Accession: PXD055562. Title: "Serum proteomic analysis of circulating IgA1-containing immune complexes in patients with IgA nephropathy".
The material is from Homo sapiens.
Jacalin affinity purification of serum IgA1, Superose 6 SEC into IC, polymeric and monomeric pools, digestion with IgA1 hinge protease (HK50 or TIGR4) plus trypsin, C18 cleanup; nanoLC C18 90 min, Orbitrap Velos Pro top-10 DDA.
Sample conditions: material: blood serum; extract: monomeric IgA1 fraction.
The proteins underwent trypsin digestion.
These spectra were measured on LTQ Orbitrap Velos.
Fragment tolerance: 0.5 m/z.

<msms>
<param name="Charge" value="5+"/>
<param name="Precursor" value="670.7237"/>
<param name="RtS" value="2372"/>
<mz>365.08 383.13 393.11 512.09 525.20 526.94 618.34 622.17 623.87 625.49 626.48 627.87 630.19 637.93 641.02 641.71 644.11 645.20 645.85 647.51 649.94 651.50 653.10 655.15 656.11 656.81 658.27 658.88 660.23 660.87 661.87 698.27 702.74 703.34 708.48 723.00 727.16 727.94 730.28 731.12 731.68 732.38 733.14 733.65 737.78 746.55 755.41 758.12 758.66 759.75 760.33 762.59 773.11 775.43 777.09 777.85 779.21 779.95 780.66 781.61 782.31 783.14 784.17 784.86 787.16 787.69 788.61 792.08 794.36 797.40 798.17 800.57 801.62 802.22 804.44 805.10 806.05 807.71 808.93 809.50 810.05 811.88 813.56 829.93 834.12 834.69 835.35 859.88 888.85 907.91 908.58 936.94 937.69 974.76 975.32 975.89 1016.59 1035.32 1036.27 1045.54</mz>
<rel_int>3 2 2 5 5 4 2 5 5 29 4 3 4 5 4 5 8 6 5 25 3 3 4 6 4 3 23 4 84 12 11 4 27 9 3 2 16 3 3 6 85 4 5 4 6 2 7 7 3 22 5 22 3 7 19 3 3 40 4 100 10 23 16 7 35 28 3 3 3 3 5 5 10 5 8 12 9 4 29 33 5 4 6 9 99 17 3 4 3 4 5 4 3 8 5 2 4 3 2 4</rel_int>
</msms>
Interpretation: EDTLCFNINEEPGVILSLVQDPNTGFSVNGQ
Probability: 0.30
Lower-ranked matches: anything else, 0.70
Observed mass: 3348.582 Da
Assigned peaks:
  781.61 b14 2+
  809.50 y8